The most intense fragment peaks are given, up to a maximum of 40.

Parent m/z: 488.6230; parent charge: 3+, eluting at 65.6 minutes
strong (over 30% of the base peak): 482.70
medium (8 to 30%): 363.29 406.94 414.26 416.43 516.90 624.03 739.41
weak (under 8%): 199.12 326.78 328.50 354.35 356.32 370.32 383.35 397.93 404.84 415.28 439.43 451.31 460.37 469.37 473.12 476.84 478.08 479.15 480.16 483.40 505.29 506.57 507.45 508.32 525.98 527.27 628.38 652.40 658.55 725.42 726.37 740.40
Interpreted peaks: y7-H2O²⁺ at 354.35, y7²⁺ at 363.29, y8²⁺ at 406.94, y4 at 414.26, y4 M+1 at 415.28, precursor-H2O³⁺ at 482.70, b7-H2O²⁺ at 516.90, b7²⁺ at 525.98, y6 at 628.38, b3 at 652.40, y7 at 725.42, y7 M+1 at 726.37, b4 at 739.41, b4 M+1 at 740.40
Plausible peptides:
  [TMTpro]-TVFSPTLPAAR, secure, 99%
Formula: C61[13C]7H111N15[15N]2O18 | Calculated monoisotopic mass: 1462.8469 Da | Intensity explained: 72% | Bonds covered: 4 of 10 | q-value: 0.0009 | Species: Homo sapiens | Measured neutral mass: 1462.847 Da

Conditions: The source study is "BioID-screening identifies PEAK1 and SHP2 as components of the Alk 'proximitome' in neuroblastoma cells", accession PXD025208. The sample was taken from Homo sapiens. Sample conditions: strain: neuroblastoma cell line expressing inducible ALK-BirA*; material: cells; extract: streptavidin pull-down of biotinylated proteins. Enzymatic digestion was performed using trypsin. Spectra were acquired by CID fragmentation; the instrument was Orbitrap Fusion Lumos. Fragment masses are of low resolution, good to about 0.5 m/z.